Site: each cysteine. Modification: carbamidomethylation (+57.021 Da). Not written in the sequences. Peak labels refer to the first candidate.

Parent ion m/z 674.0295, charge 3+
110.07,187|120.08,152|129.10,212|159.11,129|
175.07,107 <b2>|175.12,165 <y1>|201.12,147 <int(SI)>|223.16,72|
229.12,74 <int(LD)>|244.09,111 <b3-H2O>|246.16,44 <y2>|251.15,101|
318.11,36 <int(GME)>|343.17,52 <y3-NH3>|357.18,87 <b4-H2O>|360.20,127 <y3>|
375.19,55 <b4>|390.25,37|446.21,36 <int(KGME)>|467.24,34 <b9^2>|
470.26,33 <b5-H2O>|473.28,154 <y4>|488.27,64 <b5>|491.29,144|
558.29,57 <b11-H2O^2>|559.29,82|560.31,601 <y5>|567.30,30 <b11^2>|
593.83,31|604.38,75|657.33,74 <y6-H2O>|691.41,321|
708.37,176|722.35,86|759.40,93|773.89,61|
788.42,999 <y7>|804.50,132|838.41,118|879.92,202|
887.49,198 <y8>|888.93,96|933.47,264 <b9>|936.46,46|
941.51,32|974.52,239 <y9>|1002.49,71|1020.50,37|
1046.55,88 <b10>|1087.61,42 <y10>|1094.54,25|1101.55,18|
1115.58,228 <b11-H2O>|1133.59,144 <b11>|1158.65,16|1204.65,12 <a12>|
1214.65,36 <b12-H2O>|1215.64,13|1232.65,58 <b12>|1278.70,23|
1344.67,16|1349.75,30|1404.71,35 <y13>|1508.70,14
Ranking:
* SSSILKGMELSVLDSLNAR [99%]
Modifications: none; Chemical formula: C85H150N24O30S; Error: -0.2 ppm; Explained intensity: 61%; Cleavages seen: 13 of 18; Protein: AP-3 complex subunit delta-1 (AP3D1, O14617); Protein positions: 957-975; Species: Homo sapiens; Residues whose order the peaks leave open: S3-I4, G7-E9, L13-D14

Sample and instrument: The sample material stems from Homo sapiens. The proteins underwent trypsin digestion. MS/MS fragmentation: HCD.